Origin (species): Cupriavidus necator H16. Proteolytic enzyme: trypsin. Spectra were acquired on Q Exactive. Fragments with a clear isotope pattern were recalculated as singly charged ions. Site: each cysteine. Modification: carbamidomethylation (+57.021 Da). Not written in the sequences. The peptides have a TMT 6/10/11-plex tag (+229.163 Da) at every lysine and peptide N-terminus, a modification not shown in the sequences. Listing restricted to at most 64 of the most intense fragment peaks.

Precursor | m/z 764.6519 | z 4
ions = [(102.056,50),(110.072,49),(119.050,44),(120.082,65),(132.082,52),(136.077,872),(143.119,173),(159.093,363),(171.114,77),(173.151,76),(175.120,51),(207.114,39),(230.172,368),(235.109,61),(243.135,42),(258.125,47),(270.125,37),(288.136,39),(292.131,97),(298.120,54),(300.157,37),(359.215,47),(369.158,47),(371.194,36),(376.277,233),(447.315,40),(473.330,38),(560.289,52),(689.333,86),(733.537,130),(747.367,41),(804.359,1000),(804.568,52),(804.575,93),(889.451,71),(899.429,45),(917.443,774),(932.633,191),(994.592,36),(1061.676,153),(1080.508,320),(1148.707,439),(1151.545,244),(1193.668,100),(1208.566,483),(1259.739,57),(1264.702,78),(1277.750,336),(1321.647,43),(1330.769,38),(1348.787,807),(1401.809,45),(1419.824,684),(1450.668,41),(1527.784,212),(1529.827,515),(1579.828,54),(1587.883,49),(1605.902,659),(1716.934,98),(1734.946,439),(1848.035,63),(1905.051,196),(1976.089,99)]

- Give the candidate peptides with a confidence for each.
  1) ENSEDIYAGIEWAAESEQAKK - near certain, 99%

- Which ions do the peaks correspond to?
  imm. E at 102.056, imm. Y at 136.077, int. GI-CO at 143.119, imm. W at 159.093, int. GI at 171.114, int. YA-CO at 207.114, intact tag at 230.172, int. YA at 235.109, int. IE at 243.135, int. WA at 258.125, int. YAG at 292.131, int. GIE at 300.157, b1 at 359.215, int. AGIE at 371.194, y1 at 376.277, b3 at 560.289, b4 at 689.333, y2 at 733.537, b5 at 804.359, y3 at 804.568, a6 at 889.451, b6-H2O at 899.429, b6 at 917.443, y4 at 932.633, y5 at 1061.676, b7 at 1080.508, y6 at 1148.707, b8 at 1151.545, b9 at 1208.566, y7-H2O at 1259.739, y7 at 1277.750, b10 at 1321.647, y8-H2O at 1330.769, y8 at 1348.787, y9-H2O at 1401.809, y9 at 1419.824, y10-H2O at 1587.883, y10 at 1605.902, y11-H2O at 1716.934, y11 at 1734.946, y12 at 1848.035, y13 at 1905.051, y14 at 1976.089